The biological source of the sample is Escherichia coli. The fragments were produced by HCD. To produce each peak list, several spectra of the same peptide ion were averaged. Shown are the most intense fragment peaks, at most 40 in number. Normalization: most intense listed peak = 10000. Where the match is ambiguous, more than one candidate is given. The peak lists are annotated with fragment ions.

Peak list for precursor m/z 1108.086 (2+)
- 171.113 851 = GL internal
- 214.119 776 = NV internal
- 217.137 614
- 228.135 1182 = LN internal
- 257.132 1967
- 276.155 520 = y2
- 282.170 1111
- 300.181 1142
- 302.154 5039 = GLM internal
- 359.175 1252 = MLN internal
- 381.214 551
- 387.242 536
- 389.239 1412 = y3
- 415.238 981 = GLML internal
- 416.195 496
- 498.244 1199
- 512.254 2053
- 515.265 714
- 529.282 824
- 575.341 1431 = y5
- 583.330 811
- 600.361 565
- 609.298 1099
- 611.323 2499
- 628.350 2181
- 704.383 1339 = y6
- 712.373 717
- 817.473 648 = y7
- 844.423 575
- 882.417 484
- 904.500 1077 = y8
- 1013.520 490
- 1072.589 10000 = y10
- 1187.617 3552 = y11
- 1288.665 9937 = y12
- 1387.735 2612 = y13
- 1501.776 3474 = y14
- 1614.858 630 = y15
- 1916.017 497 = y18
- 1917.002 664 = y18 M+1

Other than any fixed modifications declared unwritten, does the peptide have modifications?
No, none to report.

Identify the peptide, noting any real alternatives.
NGKGLMLNVTDPASIESVLEK
Estimated probability: 99%
Competing matches: none

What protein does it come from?
3-oxoacyl-[acyl-carrier-protein] reductase FabG (fabG, P0AEK2), residues 52 to 72.

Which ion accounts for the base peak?
The m/z 1072.589 peak is y10, meaning the last 10 residues (PASIESVLEK), charge 1+.